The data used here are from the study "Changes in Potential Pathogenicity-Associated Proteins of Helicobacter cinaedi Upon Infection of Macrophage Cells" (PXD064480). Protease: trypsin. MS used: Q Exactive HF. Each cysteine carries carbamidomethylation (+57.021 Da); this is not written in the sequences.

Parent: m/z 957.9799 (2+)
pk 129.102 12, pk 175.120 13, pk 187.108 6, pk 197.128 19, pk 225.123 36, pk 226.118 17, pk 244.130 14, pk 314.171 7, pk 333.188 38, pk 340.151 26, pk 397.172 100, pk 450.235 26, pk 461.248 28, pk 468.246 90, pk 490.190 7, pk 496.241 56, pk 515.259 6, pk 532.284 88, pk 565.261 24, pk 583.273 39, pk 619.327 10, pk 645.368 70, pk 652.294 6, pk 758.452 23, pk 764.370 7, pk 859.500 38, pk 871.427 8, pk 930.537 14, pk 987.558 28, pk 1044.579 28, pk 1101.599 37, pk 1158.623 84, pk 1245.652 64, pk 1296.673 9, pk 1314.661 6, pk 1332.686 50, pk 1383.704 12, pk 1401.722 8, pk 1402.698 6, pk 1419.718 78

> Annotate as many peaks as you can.
175.12 (y1) | 187.11 (internal VS) | 197.13 (a2) | 225.12 (b2) | 226.12 (internal GVS-H2O) | 244.13 (internal GVS) | 333.19 (y3) | 340.15 (b3) | 397.17 (b4) | 461.25 (y4) | 468.25 (a5) | 496.24 (b5) | 515.26 (y5-NH3) | 532.28 (y5) | 565.26 (b6-H2O) | 583.27 (b6) | 645.37 (y6) | 652.29 (b7-H2O) | 758.45 (y7) | 859.50 (y8) | 930.54 (y9) | 987.56 (y10) | 1044.58 (y11) | 1101.60 (y12) | 1158.62 (y13) | 1245.65 (y14) | 1332.69 (y15) | 1402.70 (y16-NH3) | 1419.72 (y16)

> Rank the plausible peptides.
(pyro)-QLDGVSSSGGGGATIIAQGTR
Confidence: 99%

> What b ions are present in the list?
b2, b3, b4, b5 and b6.

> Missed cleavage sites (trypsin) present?
None were missed.

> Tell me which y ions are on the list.
y1, y3, y4, y5, y6, y7, y8, y9, y10, y11, y12, y13, y14, y15 and y16.